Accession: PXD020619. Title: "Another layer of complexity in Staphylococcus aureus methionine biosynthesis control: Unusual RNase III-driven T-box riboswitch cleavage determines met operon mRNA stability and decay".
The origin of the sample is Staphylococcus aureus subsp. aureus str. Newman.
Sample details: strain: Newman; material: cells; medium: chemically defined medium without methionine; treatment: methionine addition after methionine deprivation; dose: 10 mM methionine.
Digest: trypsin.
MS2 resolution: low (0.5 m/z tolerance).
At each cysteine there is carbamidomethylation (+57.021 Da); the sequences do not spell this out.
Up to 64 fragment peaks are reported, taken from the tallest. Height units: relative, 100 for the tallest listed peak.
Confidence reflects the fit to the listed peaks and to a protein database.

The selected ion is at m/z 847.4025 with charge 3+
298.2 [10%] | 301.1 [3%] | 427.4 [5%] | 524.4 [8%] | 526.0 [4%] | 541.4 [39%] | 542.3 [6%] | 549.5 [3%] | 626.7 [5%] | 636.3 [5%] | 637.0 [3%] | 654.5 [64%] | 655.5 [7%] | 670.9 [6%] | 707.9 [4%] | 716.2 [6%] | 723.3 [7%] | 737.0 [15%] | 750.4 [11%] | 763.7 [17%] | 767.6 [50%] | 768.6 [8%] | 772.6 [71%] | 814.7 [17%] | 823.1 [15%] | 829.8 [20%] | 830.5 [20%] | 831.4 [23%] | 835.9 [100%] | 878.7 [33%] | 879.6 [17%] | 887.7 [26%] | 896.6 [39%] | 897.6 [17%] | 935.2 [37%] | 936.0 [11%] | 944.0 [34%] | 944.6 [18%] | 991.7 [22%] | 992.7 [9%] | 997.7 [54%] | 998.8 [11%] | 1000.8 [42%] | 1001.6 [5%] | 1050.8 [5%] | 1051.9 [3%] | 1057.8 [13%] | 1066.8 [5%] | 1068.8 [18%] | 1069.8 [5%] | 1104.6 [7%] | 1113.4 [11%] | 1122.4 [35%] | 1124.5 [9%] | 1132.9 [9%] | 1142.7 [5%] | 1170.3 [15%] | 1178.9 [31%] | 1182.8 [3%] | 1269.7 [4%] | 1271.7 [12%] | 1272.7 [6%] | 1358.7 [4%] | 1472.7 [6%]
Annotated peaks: 298.2 (y2), 427.4 (y3), 541.4 (y4), 654.5 (y5), 767.6 (y6), 896.6 (y7), 997.7 (y8), 1068.8 (y9), 1182.8 (y10), 1269.7 (y11), 1132.9 (y19++), 1142.7 (b9), 1271.7 (b10), 1358.7 (b11), 1472.7 (b12), 737.0 (b12++), 772.6 (b13++), 823.1 (b14++), 887.7 (b15++), 944.0 (b16++), 1000.8 (b17++), 1057.8 (b18++), 1122.4 (b19++), 1178.9 (b20++), 524.4 (y4-NH3), 750.4 (y6-NH3), 1050.8 (y9-H2O), 1124.5 (b9-H2O), 670.9 (b11-H2O++), 935.2 (b16-H2O++), 991.7 (b17-H2O++), 878.7 (b15-H2O++ or y7-H2O), 542.3 (y4 13C), 655.5 (y5 13C), 768.6 (y6 13C), 897.6 (y7 13C), 998.8 (y8 13C), 1051.9 (y9-H2O 13C), 1069.8 (y9 13C), 1272.7 (b10 13C)
Proposed peptide: FEDELNHWAESNATELLNEIR[Label:13C(6)15N(4)] [99%]
Molecular formula: C104[13C]6H164N26[15N]4O39
Matched intensity: 70%
Cleavages seen: 13 of 20
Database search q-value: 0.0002
From protein: ATP synthase subunit alpha (atpA, A6QIU9)
Residues: 456-476
Observed mass: 2539.186 Da
Stretches of unproven order: F1-E2, D3-A9